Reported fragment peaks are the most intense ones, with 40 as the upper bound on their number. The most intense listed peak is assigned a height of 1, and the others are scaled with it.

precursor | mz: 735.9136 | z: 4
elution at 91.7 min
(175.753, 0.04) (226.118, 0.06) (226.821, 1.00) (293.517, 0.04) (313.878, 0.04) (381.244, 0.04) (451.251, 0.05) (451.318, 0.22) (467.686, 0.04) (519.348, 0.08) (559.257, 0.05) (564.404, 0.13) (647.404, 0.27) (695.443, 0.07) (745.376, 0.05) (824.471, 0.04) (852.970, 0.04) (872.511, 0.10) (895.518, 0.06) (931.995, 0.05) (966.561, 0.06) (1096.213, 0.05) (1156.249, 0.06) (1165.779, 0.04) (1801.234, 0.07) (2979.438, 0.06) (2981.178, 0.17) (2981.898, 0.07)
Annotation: b3 = 647.404 | y1 = 451.318 | y2 = 564.404 | b5 = 872.511 | b2 = 519.348 | y3 = 695.443 | y5 = 895.518 | y6 = 966.561 | y4 = 824.471
Assignment: [TMTpro]-TLQPQLSQASFENLLAAEMLK[TMTpro]
Assignment confidence: 0.90
Monoisotopic mass: 2939.6287 Da; Error: -1.2 ppm; Intensity explained: 34%; Bond coverage: 9 of 20; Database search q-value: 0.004; Neutral mass: 2939.625 Da

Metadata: Peptides were generated by digestion with trypsin. The peptides were measured on Orbitrap Fusion Lumos.